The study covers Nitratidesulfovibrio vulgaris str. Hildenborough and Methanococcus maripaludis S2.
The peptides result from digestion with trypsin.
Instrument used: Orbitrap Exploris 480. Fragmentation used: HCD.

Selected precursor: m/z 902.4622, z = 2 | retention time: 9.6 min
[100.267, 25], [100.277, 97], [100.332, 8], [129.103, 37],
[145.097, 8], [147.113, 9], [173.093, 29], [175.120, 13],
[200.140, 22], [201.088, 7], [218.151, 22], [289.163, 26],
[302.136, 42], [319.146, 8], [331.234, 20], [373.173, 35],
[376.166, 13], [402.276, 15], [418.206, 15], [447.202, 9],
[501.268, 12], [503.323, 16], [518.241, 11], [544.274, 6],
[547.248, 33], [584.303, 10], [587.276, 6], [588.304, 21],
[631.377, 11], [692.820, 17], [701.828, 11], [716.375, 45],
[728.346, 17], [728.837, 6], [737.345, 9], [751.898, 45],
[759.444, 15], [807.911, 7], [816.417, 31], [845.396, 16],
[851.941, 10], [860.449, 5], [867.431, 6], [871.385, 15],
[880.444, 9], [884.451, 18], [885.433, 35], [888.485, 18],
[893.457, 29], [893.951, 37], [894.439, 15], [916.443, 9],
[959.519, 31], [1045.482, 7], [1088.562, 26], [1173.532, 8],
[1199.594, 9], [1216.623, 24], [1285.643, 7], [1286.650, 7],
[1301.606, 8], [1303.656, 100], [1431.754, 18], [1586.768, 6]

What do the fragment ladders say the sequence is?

From precursor m/z 902.4622 and charge 2+, the neutral mass comes to 1802.910 Da.

We read the y series from the C-terminus, starting from water plus a proton (19.018):
y1 147.113: +128.095 = K
y2 218.151: +71.038 = A
y3 331.234: +113.083 = L/I
y4 402.276: +71.042 = A
y5 503.323: +101.047 = T
y6 631.377: +128.054 = Q
y7 759.444: +128.067 = Q
y8 888.485: +129.041 = E
y9 959.519: +71.034 = A
y10 1088.562: +129.043 = E
y11 1216.623: +128.061 = Q
y12 1303.656: +87.033 = S
y13 1431.754: +128.098 = K
Remainder from the last y ion to MH+: 372.16 = tentatively W + W

Starting from a proton (1.007), the b series reads from the N-terminus:
b2 173.093: +172.086 = a gap consistent with A + T
b3 302.136: +129.043 = E
b4 373.173: +71.037 = A
b5 501.268: +128.095 = K
b6 588.304: +87.036 = S
b8 845.396: +257.092 = a gap consistent with E + Q
b9 916.443: +71.047 = A
b10 1045.482: +129.039 = E
b11 1173.532: +128.050 = Q
b12 1301.606: +128.074 = Q
b(n) 1586.768: +285.162 = a gap consistent with E + R, or V + W
Beyond the last b ion, up to the whole peptide (MH+, less water): 199.14 = a gap consistent with A + K

These steps get as far as (172.086 Da)EAKSQEAEQQTALAK, leaving the gaps open. L stands for leucine or isoleucine, which have the same mass.

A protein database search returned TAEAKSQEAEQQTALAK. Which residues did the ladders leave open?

TA weighs 172.085, for the gap of 172.086.
Calculated mass 1802.901 Da; observed 1802.910 Da.

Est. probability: 0.99
Fragment matches: y1-H2O+ (129.103); a2+ (145.097); y1+ (147.113); b2+ (173.093); y2-H2O+ (200.140); AE internal (201.088); y2+ (218.151); b3+ (302.136); y3+ (331.234); b4+ (373.173); y4+ (402.276); b5+ (501.268); y5+ (503.323); b11++ (587.276); b6+ (588.304); y6+ (631.377); b13-H2O++ (692.820); b13++ (701.828); y13++ (716.375); b14-H2O++ (728.346); b14-NH3++ (728.837); b14++ (737.345); y14++ (751.898); y7+ (759.444); y15-NH3++ (807.911); y15++ (816.417); b8+ (845.396); y16++ (851.941); y8+ (888.485); precursor-H2O++ (893.457); precursor-NH3++ (893.951); b9+ (916.443); y9+ (959.519); b10+ (1045.482); y10+ (1088.562); b11+ (1173.532); y11-NH3+ (1199.594); y11+ (1216.623); y12-H2O+ (1285.643); y12-H2O+ M+1 (1286.650); b12+ (1301.606); y12+ (1303.656); y13+ (1431.754); b15+ (1586.768)